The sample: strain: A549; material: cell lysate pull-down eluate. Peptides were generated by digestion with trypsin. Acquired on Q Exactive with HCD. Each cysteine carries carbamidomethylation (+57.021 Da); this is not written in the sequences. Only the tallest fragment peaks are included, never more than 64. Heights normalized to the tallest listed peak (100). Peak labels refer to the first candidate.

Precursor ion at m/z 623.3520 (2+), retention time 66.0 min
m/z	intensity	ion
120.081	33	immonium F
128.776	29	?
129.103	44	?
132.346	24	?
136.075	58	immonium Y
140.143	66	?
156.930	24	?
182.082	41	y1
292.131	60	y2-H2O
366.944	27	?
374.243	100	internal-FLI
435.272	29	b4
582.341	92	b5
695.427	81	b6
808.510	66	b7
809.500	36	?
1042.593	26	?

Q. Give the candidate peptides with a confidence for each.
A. IIAHFLIQQY
How sure: near certain, 99%
Could also be: none in contention

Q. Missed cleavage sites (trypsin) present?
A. There are none.

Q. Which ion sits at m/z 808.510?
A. The signal at m/z 808.510 is annotated b7: the first 7 residues (IIAHFLI), charge 1+.

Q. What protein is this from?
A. ATP-dependent DNA helicase Q1 (RECQL, P46063), residues 545 to 554.